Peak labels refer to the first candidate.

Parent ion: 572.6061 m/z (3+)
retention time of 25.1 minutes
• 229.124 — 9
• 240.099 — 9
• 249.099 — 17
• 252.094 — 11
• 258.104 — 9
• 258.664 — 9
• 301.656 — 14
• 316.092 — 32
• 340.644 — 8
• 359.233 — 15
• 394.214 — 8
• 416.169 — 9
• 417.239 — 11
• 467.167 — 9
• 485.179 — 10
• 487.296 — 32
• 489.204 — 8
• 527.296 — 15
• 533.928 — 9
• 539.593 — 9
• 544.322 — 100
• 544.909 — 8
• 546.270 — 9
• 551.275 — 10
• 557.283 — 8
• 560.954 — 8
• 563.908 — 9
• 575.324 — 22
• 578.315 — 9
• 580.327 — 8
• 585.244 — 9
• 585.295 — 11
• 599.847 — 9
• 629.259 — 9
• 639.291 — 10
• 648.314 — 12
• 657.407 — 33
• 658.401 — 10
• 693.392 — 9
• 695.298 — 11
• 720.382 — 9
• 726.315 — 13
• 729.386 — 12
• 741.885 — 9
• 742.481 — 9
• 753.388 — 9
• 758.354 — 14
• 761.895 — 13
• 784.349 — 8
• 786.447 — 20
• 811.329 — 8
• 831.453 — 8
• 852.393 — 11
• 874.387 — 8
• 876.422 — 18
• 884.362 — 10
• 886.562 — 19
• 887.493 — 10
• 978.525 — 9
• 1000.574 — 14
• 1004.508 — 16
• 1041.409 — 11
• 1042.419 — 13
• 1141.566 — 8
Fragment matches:
487.296: y4
544.322: y5 +G
657.407: y6 +L
786.447: y7 +E
1004.508: y8 +W[Dioxidation]
1141.566: y9 +H
527.296: y5-NH3
316.092: b3-H2O
1041.409: b8-H2O
551.275: precursor-CH4SO³⁺
467.167: internal HW[Dioxidation]E-H2O
485.179: internal HW[Dioxidation]E
1042.419: b8-H2O 13C
Sequences that fit: {"EGM[Oxidation]LQHW[Dioxidation]ELGQALR": "40%"}
Measured neutral mass: 1714.796 Da

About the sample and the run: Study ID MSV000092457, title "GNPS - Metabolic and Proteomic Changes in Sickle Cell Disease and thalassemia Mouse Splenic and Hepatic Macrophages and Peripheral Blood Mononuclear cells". Source species: Mus musculus. The study asks how macrophage metabolism and proteome are reprogrammed in two mouse models of beta-globin disorders: Berkeley sickle cell mice (Berk-ss) and beta-thalassemia mice (Hbbth3/+). Both are compared with background C57BL6/J mice. Spleen macrophages, liver macrophages and peripheral blood mononuclear cells were profiled by metabolomics and proteomics. Enzyme used for proteolysis: trypsin. The instrument was timsTOF Pro 2.